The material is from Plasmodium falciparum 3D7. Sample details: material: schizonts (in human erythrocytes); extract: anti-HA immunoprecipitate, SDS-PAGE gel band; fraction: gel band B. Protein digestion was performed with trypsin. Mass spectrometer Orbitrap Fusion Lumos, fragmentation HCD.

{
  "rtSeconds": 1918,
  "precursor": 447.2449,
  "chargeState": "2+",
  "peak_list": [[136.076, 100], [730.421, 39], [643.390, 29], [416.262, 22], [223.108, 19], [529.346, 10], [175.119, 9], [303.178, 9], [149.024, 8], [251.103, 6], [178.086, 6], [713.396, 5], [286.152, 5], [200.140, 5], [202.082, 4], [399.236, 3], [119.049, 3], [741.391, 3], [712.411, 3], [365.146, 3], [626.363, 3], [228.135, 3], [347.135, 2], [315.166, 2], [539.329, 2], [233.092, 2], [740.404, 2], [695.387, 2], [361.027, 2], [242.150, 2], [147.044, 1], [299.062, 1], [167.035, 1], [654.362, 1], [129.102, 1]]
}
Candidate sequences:
- YSNILQR - 0.99
Modifications: none | Elemental formula: C39H64N12O12 | Error: -1.6 ppm | Backbone bonds with an ion: 6 of 6 | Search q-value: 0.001 | Protein: Ribosome biogenesis protein TSR1, putative (PF3D7_1451900, Q8IKV7) | Order taken from the database: none
Interpreted peaks:
mz,ion
136.076,Imm-Y
175.119,y(1)
200.140,internal NI-CO
202.082,internal SN
223.108,a(2)
228.135,internal NI
233.092,b(2)-H2O
242.150,internal LQ
251.103,b(2)
286.152,y(2)-NH3
303.178,y(2)
315.166,internal SNI
347.135,b(3)-H2O
365.146,b(3)
399.236,y(3)-NH3
416.262,y(3)
529.346,y(4)
626.363,y(5)-NH3
643.390,y(5)
712.411,y(6)-H2O
713.396,y(6)-NH3
730.421,y(6)